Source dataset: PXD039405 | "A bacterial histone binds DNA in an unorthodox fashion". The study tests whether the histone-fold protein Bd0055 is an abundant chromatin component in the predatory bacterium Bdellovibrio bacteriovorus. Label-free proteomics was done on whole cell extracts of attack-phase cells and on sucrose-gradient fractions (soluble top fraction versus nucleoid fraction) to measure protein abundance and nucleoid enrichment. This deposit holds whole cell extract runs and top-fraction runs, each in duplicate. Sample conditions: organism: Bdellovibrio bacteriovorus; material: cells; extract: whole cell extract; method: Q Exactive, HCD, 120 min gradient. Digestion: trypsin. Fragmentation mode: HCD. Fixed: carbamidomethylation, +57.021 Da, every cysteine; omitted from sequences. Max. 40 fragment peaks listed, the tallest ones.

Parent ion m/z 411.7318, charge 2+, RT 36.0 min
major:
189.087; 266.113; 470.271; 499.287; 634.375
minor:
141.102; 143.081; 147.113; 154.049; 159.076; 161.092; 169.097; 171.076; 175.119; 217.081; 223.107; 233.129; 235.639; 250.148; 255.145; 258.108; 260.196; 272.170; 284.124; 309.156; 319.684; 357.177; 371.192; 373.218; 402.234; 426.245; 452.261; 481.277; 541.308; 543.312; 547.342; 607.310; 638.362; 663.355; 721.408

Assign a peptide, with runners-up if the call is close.
TSSSTVIK
Assignment confidence: 99%

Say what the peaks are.
189.087 b2, 634.375 y6, 161.092 a2, 721.408 y7, 147.113 y1, 260.196 y2, 171.076 b2-18, 258.108 b3-18, 547.342 y5

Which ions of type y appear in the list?
y1, y2, y5, y6 and y7.

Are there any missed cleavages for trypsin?
The peptide contains none.

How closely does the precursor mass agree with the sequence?
Compared with the calculated m/z (411.7320), the error amounts to -0.5 ppm.

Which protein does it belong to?
TIGR04552 family protein (AZI85_16285, A0A150WTW0, Bdellovibrio bacteriovorus), residues 184 to 191 (not unique: other genes encoding it, 3).